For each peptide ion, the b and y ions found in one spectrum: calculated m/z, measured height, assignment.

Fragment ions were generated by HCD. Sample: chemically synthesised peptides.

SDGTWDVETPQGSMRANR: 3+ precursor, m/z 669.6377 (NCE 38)
175.119	335	y1
203.066	459	b2
260.088	255	b3
289.162	25	y2
360.199	116	y3
361.135	97	b4
396.201	32	y7++
460.230	16	y8++
508.756	683	y9++
559.280	689	y10++
623.802	612	y11++
673.336	999	y12++
730.849	927	y13++
791.394	24	y7
823.889	426	y14++
874.413	30	y15++
902.923	83	y16++
919.453	20	y8
1016.505	126	y9

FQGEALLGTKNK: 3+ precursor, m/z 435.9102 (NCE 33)
131.081	37	y2++
147.113	488	y1
261.156	296	y2
274.164	46	y5++
276.134	237	b2
330.706	115	y6++
387.248	109	y7++
389.251	117	y3
422.766	165	y8++
490.298	113	y4
515.798	392	y10++
533.235	67	b5
547.320	999	y5
579.828	62	y11++
660.404	592	y6
773.488	135	y7
844.525	103	y8

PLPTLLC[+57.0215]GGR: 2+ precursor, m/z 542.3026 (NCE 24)
175.119	1	y1
211.144	292	b2
289.162	11	y3
308.197	7	b3
409.245	7	b4
437.234	999	y8++
449.193	36	y4
493.776	54	y9++
522.329	16	b5
562.277	62	y5
635.413	10	b6
675.361	42	y6
776.408	41	y7
795.443	2	b7
873.461	731	y8
986.545	14	y9

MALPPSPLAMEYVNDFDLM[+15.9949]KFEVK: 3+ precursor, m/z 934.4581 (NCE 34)
147.113	290	y1
203.085	999	b2
246.181	352	y2
316.169	236	b3
375.224	68	y3
413.222	79	b4
522.292	275	y4
586.805	47	y9++
597.307	50	b6
650.387	190	y5
694.359	168	b7
797.423	88	y6
910.507	111	y7
1009.521	76	b10
1025.534	146	y8
1103.034	47	y18++
1138.563	44	b11
1140.541	41	b20++
1146.550	47	y19++
1172.602	68	y9
1243.603	89	y21++
1287.629	48	y10
1401.672	70	y11
1500.740	38	y12

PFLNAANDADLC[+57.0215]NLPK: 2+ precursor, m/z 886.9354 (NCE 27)
147.113	54	y1
244.166	910	y2
245.128	999	b2
357.250	112	y3
358.213	448	b3
471.293	138	y4
472.255	353	b4
543.293	351	b5
614.330	181	b6
631.323	210	y5
728.373	69	b7
744.407	262	y6
764.875	94	y14++
838.409	39	y15++
843.400	154	b8
859.434	185	y7
914.437	15	b9
930.471	312	y8
1029.464	153	b10
1045.498	281	y9
1142.548	115	b11
1159.541	587	y10
1230.578	751	y11
1301.615	413	y12
1415.658	497	y13
1528.742	250	y14
1529.705	308	b14
1675.811	13	y15

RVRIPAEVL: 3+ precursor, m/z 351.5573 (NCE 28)
132.102	147	y1
206.643	8	b3++
231.170	9	y2
263.185	16	b4++
311.711	6	b5++
347.230	98	b6++
411.751	999	b7++
461.285	72	b8++
525.362	3	b4
622.415	2	b5
693.452	10	b6
822.494	38	b7

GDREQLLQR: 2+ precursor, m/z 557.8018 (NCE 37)
173.056	144	b2
175.119	724	y1
293.633	25	b5++
303.178	179	y2
329.157	142	b3
350.175	27	b6++
406.717	14	b7++
416.262	256	y3
458.199	117	b4
470.746	13	b8++
471.778	999	y7++
529.346	279	y4
586.258	216	b5
657.404	346	y5
699.342	409	b6
786.447	404	y6
812.426	343	b7
940.485	222	b8

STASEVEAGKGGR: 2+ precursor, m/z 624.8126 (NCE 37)
175.119	75	y1
189.087	332	b2
232.140	35	y2
260.124	122	b3
289.162	197	y3
347.156	87	b4
387.217	163	y8++
417.257	117	y4
451.738	75	y9++
474.278	351	y5
476.199	60	b5
495.254	194	y10++
530.773	155	y11++
545.315	685	y6
581.297	52	y12++
674.358	999	y7
773.426	868	y8
902.469	406	y9
989.501	695	y10
1060.538	507	y11